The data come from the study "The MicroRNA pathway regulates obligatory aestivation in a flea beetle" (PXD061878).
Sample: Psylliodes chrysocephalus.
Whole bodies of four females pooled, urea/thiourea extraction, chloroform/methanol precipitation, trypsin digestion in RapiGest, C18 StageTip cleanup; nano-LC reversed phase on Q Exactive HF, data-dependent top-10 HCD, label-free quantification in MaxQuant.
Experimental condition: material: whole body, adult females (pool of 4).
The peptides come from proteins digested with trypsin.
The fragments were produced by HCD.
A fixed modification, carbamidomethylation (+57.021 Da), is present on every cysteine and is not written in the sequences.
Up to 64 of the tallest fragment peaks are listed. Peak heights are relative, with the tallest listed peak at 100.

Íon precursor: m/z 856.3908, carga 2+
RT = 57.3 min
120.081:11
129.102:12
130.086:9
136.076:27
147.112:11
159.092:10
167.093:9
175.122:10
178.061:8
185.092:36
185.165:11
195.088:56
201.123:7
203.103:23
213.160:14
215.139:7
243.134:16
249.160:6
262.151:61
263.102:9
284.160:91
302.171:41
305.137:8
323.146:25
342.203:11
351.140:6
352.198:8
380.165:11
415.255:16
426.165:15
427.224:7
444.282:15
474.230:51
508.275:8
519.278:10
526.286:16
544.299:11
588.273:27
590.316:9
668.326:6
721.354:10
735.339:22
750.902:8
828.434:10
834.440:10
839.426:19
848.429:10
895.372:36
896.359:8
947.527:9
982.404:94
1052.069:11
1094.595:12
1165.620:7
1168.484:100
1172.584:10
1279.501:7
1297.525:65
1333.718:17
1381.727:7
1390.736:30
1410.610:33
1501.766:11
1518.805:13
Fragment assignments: 175.122 is y1 +R | 262.151 is y2 +S | 474.230 is y4 +PD | 588.273 is y5 +N | 735.339 is y6 +F | 895.372 is y7 +C | 982.404 is y8 +S | 1168.484 is y9 +W | 1297.525 is y10 +E | 1410.610 is y11 +L | 203.103 is b2 +TT | 302.171 is b3 +V | 415.255 is b4 +L | 544.299 is b5 +E | 185.092 is b2-H2O | 284.160 is b3-H2O | 526.286 is b5-H2O | 185.165 is int. VL-CO | 201.123 is int. TV | 213.160 is int. VL | 215.139 is int. LE-CO | 243.134 is int. LE | 342.203 is int. VLE | 120.081 is F immonium | 159.092 is W immonium
Plausible peptides:
- TTVLEWSCFNPDSR (0.99)
Mods: only the fixed ones
Formula: C74H110N20O25S
Theoretical neutral mass: 1710.7672 Da
Matched intensity: 63%
Observed mass: 1710.767 Da
Residues the ladder does not order: P11-D12
Probable second peptide in the scan: GHQGPAAFLIMASGLDK [z=2] - 147.112 is y1 | 195.088 is b2 | 323.146 is b3 | 380.165 is b4 | 519.278 is y5 | 590.316 is y6 | 721.354 is y7 | 834.440 is y8 | 947.527 is y9 | 1094.595 is y10 | 1333.718 is y13 | 1390.736 is y14 | 1518.805 is y15